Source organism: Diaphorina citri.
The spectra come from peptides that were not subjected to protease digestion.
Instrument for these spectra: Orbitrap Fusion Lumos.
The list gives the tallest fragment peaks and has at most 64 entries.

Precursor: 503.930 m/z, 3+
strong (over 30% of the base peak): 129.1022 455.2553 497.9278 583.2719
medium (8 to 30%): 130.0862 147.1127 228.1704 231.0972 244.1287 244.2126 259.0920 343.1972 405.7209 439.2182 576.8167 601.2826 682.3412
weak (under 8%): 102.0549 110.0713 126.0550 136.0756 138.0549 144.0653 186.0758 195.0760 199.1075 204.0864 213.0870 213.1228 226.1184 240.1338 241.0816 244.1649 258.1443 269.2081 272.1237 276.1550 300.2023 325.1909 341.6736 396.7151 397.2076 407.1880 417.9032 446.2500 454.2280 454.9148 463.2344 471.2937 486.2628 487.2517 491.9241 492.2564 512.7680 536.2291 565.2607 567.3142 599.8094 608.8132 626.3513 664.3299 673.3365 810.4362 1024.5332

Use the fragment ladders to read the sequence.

Precursor m/z 503.930 at 3+ works out to 1508.768 Da neutral mass.

y ions in order from the C-terminus, measured from water plus a proton (19.018):
y1 147.1127: +128.0949 = K
y2 276.1550: +129.0423 = E
y3 439.2182: +163.0632 = Y
y4 567.3142: +128.0960 = K
y5 682.3412: +115.0270 = D
y6 810.4362: +128.0950 = K
y8 1024.5332: +214.0970 = tentatively D + V, order unknown
The gap from the last y ion to the whole peptide (MH+) is 485.24, which corresponds to an unread stretch

b ladder, starting at 1.007 for a proton, read from the N-terminus:
b2 259.0920: +258.0847 = maybe E + E
b ion 601.2826: +342.1906 = tentatively R + W, order unknown

From b 259.0920, y 1024.5332 and the neutral mass: 227.16 = tentatively A + R, or K + V, order unknown
From b 601.2826, y 1024.5332 and the neutral mass: 115.03 = D
From b 601.2826, y 810.4362 and the neutral mass: 99.06 = V

Sequence with mass gaps: <258.0847><227.16>DVKDKYEK.

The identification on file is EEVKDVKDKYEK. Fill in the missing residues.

The gap of 258.0847 is EE, calculated 258.085.
The gap of 227.16 is VK, calculated 227.163.
Peptide mass: 1508.772 Da (calculated).

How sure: very high
Assignments: a(1) at 102.0549, y(1)-H2O at 129.1022, y(1)-NH3 at 130.0862, imm Y at 136.0756, y(1) at 147.1127, VK internal at 228.1704, a(2) at 231.0972, b(2)-H2O at 241.0816, KD internal at 244.1287, y(2)-H2O at 258.1443, b(2) at 259.0920, y(2) at 276.1550, y(5)++ at 341.6736, VKD internal at 343.1972, y(6)-H2O++ at 396.7151, y(6)-NH3++ at 397.2076, y(6)++ at 405.7209, y(10)+++ at 417.9032, y(3) at 439.2182, y(7)-H2O++ at 446.2500, y(7)++ at 455.2553, b(8)-H2O++ at 463.2344, KDVK internal at 471.2937, precursor-H2O+++ at 497.9278, y(8)++ at 512.7680, y(4) at 567.3142, y(9)++ at 576.8167, b(5)-H2O at 583.2719, b(5) at 601.2826, b(10)-H2O++ at 608.8132, y(10)++ at 626.3513, y(5)-H2O at 664.3299, b(11)-H2O++ at 673.3365, y(5) at 682.3412, y(6) at 810.4362, y(8) at 1024.5332